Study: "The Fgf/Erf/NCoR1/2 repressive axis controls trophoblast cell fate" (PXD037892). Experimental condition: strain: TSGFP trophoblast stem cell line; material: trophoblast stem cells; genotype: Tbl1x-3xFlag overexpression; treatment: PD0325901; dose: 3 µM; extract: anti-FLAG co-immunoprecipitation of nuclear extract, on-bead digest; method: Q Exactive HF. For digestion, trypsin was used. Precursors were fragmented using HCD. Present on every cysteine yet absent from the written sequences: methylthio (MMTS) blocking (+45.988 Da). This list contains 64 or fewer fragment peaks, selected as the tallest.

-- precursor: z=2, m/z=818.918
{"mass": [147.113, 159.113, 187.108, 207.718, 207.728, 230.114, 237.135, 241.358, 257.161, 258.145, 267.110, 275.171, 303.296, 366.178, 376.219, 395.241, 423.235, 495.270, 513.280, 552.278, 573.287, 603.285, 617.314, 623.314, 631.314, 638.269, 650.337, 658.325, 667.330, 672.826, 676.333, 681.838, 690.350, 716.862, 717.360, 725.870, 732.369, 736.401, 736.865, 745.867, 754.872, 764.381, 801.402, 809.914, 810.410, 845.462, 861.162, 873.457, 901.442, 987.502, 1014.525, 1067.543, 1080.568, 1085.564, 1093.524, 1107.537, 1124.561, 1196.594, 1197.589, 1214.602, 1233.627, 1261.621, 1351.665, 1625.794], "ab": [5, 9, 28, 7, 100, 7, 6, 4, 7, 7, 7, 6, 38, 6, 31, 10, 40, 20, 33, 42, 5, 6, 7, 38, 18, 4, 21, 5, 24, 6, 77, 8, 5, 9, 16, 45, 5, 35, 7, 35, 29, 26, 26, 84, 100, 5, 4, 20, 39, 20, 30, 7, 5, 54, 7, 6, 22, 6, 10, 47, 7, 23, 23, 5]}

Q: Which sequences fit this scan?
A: SVVHEALHNHHTQK
Reliability: high
Close rivals: none found

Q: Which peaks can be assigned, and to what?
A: 147.113 -> y1 | 275.171 -> y2 | 376.219 -> y3 | 513.280 -> y4 | 650.337 -> y5 | 764.381 -> y6 | 901.442 -> y7 | 1014.525 -> y8 | 1085.564 -> y9 | 1214.602 -> y10 | 1351.665 -> y11 | 676.333 -> y11++ | 725.870 -> y12++ | 187.108 -> b2 | 423.235 -> b4 | 552.278 -> b5 | 623.314 -> b6 | 736.401 -> b7 | 873.457 -> b8 | 987.502 -> b9 | 1124.561 -> b10 | 1261.621 -> b11 | 631.314 -> b11++ | 681.838 -> b12++ | 745.867 -> b13++ | 257.161 -> y2-H2O | 258.145 -> y2-NH3 | 495.270 -> y4-H2O | 1067.543 -> y9-H2O | 1196.594 -> y10-H2O | 667.330 -> y11-H2O++ | 716.862 -> y12-H2O++ | 717.360 -> y12-NH3++ | 1107.537 -> b10-NH3 | 672.826 -> b12-H2O++ | 736.865 -> b13-H2O++ | 159.113 -> a2 | 395.241 -> a4 | 845.462 -> a8 | 1233.627 -> a11 | 809.914 -> parent-H2O++ | 810.410 -> parent-NH3++ | 230.114 -> int(TQ) | 237.135 -> int(VH) | 267.110 -> int(HE) | 366.178 -> int(VHE)

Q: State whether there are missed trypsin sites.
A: No missed sites.

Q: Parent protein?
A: Ig gamma-3 chain C region (P03987), residues 308 to 321; it is shared, with other genes numbering 1.

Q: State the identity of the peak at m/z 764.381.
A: At m/z 764.381: y6, corresponding to the last 6 residues (NHHTQK), charge 1+.

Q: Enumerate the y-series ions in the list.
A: y1, y2, y3, y4, y5, y6, y7, y8, y9, y10, y11 and y12.